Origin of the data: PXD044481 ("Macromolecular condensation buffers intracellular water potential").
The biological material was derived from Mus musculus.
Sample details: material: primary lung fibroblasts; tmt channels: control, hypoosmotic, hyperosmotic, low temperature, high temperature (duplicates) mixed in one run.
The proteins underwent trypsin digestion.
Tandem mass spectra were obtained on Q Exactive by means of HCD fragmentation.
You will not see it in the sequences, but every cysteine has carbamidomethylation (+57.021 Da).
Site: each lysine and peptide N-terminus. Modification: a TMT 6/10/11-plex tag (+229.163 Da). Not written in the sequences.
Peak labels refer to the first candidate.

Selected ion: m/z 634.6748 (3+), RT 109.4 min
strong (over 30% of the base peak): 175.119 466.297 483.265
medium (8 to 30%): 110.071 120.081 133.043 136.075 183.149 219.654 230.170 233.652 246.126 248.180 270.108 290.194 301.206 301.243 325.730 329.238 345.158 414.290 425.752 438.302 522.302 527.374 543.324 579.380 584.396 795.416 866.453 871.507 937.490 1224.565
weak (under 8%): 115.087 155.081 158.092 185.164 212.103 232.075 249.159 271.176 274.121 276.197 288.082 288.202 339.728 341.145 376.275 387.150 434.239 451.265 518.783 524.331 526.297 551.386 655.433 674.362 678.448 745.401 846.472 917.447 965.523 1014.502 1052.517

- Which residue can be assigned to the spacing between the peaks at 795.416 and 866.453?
  The residue matching the gap of 71.037 is alanine (A), residue mass 71.037.

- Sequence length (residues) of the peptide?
  Its length is 15 residues.

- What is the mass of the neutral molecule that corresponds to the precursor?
  1901.003 Da. Working: subtract the proton mass 1.00728 from the m/z, then multiply by 3.

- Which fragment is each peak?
  175.119: y1 +R, 288.202: y2 +I, 451.265: y3 +Y, 522.302: y4 +A, 795.416: y6 +CI, 866.453: y7 +A, 937.490: y8 +A, 1052.517: y9 +D, 1224.565: y11 +GD, 329.238: b1 +V, 466.297: b2 +H, 233.652: b2++, 579.380: b3 +L, 290.194: b3++, 678.448: b4 +V, 339.728: b4++, 425.752: b6++ +GD, 965.523: b7 +D, 483.265: b7++, 518.783: b8++ +A, 158.092: y1-NH3, 271.176: y2-NH3, 434.239: y3-NH3, 301.243: a1, 438.302: a2, 551.386: a3, 232.075: internal AC, 246.126: internal CI-CO, 274.121: internal CI, 288.082: internal GDD, 345.158: internal ACI, 387.150: internal VGDD, 110.071: immonium H, 133.043: immonium C(cam), 136.075: immonium Y, 230.170: whole tag

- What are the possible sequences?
  VHLVGDDAACIAYIR
Assignment confidence: 99%

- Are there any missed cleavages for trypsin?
  Missed sites: 0.

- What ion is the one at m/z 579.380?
  The peak at m/z 579.380 comes from b3, that is, the first 3 residues (VHL), charge 1+.